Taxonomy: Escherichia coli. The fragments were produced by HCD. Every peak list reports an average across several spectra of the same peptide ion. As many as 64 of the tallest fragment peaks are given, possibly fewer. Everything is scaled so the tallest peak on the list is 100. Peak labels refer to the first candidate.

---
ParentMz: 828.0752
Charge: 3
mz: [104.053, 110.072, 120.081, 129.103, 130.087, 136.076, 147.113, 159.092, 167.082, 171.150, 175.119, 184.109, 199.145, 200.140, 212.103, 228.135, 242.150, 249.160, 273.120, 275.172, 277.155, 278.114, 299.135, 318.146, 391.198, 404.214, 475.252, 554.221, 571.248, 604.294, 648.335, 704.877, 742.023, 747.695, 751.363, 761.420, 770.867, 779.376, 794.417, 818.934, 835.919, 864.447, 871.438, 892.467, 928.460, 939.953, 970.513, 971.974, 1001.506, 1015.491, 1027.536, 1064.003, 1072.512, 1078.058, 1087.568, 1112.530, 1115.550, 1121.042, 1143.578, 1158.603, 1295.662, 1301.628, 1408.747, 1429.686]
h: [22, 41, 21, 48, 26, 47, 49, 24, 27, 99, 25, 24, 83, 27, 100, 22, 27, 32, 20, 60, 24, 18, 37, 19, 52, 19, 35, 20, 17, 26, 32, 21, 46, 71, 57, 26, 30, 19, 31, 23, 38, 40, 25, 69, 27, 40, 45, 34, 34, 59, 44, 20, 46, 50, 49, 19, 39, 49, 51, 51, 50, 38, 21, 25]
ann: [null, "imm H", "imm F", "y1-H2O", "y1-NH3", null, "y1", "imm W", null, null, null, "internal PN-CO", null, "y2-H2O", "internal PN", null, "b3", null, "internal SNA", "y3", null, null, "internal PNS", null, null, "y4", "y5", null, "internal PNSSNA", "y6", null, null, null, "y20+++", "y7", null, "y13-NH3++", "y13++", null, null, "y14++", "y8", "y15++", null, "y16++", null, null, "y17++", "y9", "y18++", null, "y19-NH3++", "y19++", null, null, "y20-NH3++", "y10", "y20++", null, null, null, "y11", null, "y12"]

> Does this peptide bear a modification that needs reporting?
No, none.

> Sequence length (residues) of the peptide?
The peptide is 23 residues long.

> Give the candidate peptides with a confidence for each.
AGLPNSSNALQQWNHLFEAEGAK
Confidence: 0.99